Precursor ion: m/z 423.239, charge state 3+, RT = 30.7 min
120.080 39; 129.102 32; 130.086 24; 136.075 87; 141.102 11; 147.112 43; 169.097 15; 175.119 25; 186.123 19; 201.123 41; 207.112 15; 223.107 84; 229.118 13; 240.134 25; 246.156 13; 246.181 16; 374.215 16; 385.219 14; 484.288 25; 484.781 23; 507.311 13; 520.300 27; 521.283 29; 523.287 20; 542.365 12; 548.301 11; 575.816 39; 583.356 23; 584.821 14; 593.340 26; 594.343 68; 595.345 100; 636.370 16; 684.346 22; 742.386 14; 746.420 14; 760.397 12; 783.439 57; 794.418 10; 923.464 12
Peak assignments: imm F (120.080), y1-H2O (129.102), y1-NH3 (130.086), imm Y (136.075), y1 (147.112), a2 (201.123), b2 (229.118), y2 (246.181), y7++ (484.781), y8++ (520.300), y4 (523.287), y9-H2O++ (575.816), y9++ (584.821), y5 (636.370), y6 (783.439)
Peptide: VEAK(cam)FINYVK [probable, 90%]
Modifications: carbamidomethylation on K4; Calculated monoisotopic mass: 1266.6972 Da; Explained intensity: 44%; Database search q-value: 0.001; Species: Homo sapiens; Residues the ladder does not order: N7-Y8

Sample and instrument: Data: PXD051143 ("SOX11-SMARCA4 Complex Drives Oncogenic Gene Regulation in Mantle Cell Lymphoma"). Organism(s): Homo sapiens. Recorded for this sample: strain: JVM2; material: nuclear protein extract; genotype: BioID2-SOX11 fusion; treatment: doxycycline 0.1 ug/mL and biotin 50 uM; time: 24 h; extract: streptavidin pull-down of biotinylated proteins. Digestion protease: trypsin. Fragment spectra were generated by HCD and measured on Orbitrap Fusion Lumos.